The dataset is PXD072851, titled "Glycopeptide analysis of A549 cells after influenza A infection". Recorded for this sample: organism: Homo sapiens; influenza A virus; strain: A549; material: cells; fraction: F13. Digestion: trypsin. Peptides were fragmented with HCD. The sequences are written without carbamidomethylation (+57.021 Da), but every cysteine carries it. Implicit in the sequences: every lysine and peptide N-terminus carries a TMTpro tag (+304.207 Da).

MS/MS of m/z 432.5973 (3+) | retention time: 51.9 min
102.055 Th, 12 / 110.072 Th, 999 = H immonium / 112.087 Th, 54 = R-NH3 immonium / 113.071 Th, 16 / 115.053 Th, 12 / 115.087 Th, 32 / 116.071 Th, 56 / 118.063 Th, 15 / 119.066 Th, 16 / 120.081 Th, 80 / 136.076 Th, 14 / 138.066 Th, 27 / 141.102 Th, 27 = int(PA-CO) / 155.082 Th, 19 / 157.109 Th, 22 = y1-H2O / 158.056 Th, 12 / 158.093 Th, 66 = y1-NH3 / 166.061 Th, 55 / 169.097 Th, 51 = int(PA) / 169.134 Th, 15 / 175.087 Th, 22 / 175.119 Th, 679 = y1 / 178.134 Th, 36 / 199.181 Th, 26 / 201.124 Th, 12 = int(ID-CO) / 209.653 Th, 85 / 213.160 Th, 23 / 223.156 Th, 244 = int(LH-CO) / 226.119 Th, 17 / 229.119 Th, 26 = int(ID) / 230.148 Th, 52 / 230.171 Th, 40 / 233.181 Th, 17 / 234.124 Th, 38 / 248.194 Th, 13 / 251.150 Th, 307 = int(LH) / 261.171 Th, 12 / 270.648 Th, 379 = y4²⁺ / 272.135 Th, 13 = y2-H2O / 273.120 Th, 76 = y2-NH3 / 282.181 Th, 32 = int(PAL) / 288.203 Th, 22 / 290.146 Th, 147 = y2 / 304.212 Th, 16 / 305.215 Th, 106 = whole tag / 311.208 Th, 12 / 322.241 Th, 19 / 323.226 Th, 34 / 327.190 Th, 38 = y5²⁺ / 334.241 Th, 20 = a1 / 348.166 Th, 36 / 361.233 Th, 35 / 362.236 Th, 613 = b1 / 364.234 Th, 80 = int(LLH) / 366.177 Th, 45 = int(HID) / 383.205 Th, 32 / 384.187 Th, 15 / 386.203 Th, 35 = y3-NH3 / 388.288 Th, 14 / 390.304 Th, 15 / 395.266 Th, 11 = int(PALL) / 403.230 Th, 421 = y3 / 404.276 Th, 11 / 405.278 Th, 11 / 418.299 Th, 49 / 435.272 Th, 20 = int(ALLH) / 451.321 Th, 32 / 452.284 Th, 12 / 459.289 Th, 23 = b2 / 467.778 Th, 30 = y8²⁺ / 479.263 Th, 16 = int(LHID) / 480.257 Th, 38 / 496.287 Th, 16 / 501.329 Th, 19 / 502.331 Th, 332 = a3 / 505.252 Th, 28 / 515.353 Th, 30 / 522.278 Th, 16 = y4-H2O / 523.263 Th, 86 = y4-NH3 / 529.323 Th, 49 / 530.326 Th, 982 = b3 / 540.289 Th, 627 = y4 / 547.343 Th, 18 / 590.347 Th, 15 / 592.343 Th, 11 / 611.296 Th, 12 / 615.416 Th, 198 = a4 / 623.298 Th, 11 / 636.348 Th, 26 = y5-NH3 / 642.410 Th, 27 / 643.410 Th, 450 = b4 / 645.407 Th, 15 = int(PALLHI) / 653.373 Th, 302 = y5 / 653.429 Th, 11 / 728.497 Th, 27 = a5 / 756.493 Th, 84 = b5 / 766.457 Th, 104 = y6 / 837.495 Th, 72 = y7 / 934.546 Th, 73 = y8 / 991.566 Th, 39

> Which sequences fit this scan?
GPALLHIDR
Confidence: very strong, 99%

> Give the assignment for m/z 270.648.
At m/z 270.648: y4²⁺, corresponding to the last 4 residues (HIDR), charge 2+.

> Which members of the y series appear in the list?
y1, y2, y3, y4, y5, y6, y7 and y8.